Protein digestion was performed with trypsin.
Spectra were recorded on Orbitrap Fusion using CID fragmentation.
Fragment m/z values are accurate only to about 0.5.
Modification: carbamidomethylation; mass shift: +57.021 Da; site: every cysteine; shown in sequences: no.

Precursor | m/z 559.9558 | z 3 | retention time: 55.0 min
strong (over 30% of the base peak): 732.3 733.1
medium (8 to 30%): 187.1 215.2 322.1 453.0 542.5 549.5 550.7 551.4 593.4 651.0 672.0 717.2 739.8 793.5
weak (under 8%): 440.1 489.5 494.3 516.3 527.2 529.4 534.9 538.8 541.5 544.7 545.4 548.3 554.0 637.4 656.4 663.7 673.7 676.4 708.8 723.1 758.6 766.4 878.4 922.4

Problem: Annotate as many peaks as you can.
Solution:
y5^2+ 322.1
y8^2+ 529.4
y10^2+ 651.0
y11^2+ 732.3
b2 215.2
b11^2+ 717.2
b12^2+ 766.4
y4-18 494.3
a2 187.1
y9^2+ or a5 593.4
p-18^3+ 554.0

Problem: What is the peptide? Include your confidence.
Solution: TLYDKLWDMHEVK [almost certain]